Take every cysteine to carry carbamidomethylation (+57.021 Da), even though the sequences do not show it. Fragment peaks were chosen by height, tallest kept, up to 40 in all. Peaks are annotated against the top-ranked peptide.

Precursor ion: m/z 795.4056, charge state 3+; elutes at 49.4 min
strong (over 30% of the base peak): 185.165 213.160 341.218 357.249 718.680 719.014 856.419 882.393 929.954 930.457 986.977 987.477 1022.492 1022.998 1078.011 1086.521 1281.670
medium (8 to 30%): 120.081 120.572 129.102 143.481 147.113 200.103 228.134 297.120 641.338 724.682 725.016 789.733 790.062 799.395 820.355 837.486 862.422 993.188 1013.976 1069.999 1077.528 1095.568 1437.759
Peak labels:
* 147.113 = y1 +K
* 357.249 = y3 +PL
* 837.486 = y7
* 1095.568 = y9 +EE
* 1281.670 = y11 +SV
* 641.338 = y11++
* 1437.759 = y12 +K[+27.9949]
* 799.395 = y13++ +C
* 856.419 = y14++ +N
* 929.954 = y15++ +F
* 986.977 = y16++ +N
* 1022.492 = y17++ +A
* 1086.521 = y18++ +Q
* 724.682 = y18+++
* 213.160 = b2 +IV
* 341.218 = b3 +Q
* 129.102 = y1-H2O
* 1013.976 = y17-NH3++
* 1078.011 = y18-NH3++
* 185.165 = a2
* 789.733 = precursor-NH3+++
* 200.103 = internal QA
* 228.134 = internal VQ
* 120.081 = imm(F)
* 725.016 = y18+++ iso1
* 790.062 = precursor-NH3+++ iso1
* 930.457 = y15++ iso1
* 987.477 = y16++ iso1
* 1022.998 = y17++ iso1
Likeliest peptide: IVQANFNCK[+27.9949]SVEEHETLPLK (fairly confident)
Chemical formula: C104H166N28O34S | Monoisotopic mass: 2383.1842 Da | Error: +4.5 ppm | Cleavages seen: 12 of 19 | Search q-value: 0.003

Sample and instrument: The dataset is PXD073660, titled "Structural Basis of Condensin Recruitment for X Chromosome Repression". Organism of origin: Caenorhabditis elegans. The study asks how the C. elegans dosage compensation condensin IDC is recruited to the X chromosomes and identifies SDC-3 as an adaptor binding the DPY-27 elbow. Purified recombinant condensin IDC subcomplexes and SDC-3 fragments were cross-linked with BS3 and analysed by cross-linking mass spectrometry to support cryo-EM structural modelling. Experimental condition: treatment: BS3 cross-linking; dose: 0.5 mM BS3; extract: in-gel trypsin digest of cross-linked bands. For digestion, trypsin was used. Analysis was carried out on Orbitrap Ascend.